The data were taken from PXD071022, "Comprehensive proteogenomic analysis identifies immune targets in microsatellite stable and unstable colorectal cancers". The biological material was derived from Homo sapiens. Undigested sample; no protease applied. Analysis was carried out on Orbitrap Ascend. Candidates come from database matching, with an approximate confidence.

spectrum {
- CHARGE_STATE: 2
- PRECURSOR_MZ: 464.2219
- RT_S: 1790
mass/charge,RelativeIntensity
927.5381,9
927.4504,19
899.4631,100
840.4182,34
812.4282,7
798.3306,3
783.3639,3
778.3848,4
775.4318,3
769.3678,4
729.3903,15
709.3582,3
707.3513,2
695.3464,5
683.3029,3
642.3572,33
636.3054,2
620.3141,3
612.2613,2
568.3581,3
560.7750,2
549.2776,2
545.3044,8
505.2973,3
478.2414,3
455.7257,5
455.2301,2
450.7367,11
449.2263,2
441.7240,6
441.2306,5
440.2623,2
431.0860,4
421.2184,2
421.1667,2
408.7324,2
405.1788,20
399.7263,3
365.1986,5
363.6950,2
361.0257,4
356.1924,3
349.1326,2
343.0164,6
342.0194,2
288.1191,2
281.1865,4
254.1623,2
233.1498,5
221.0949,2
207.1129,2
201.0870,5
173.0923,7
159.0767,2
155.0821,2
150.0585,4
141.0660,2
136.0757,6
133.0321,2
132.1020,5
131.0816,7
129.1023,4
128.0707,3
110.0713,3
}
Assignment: SAGPSHVAAM
Reliability: very high
Modifications: none; Monoisotopic mass: 926.4280 Da; Precursor error: +1.3 ppm; Share of listed intensity explained: 15%; Bond coverage: 5 of 9; Taxon: Homo sapiens; Precursor neutral mass: 926.429 Da; Stretches of unproven order: G3-V7
Assignments: imm. H at 110.07, a2 at 131.08, b2-H2O at 141.07, y1 at 150.06, b2 at 159.08, y2 at 221.09, b7 at 636.31, b8 at 707.35, y8 at 769.37, b9 at 778.38, y9 at 840.42